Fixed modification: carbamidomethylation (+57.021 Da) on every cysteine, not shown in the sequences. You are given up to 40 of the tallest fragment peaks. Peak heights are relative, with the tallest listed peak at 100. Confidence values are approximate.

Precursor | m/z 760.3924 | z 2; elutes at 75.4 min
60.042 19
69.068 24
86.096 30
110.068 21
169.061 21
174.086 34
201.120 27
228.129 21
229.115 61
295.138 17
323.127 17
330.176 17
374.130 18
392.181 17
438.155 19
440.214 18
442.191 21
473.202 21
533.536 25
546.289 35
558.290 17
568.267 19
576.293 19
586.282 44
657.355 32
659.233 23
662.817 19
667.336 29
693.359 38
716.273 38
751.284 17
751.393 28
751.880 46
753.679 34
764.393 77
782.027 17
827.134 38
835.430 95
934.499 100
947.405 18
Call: IDSNGVVAAFLEER
Reliability: strong, 90%
Other candidates: nothing close
Modifications: none
Formula: C66H106N18O23
Theoretical neutral mass: 1518.7678 Da
Backbone bonds with an ion: 6 of 13
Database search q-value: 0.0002
Protein match: Mitochondrial import receptor subunit TOM40-1-like protein (L484_021734, W9RWE4)
Observed mass: 1518.770 Da
Interpreted peaks:
imm(L/I) 86.096
a_2 201.120
b_2 229.115
internal DSNG 374.130
y_4 546.289
a_6 558.290
b_6-H2O 568.267
b_6 586.282
b_7-H2O 667.336
y_5 693.359
precursor-NH3^2 751.880
y_6 764.393
y_7 835.430
y_8 934.499

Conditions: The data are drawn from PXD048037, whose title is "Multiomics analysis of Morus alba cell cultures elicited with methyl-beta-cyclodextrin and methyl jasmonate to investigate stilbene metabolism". Sample organism: Morus alba. Proteins were proteolysed with trypsin. The peptide ions were fragmented by CID; the mass spectrometer was 6550 iFunnel Q-TOF LC/MS.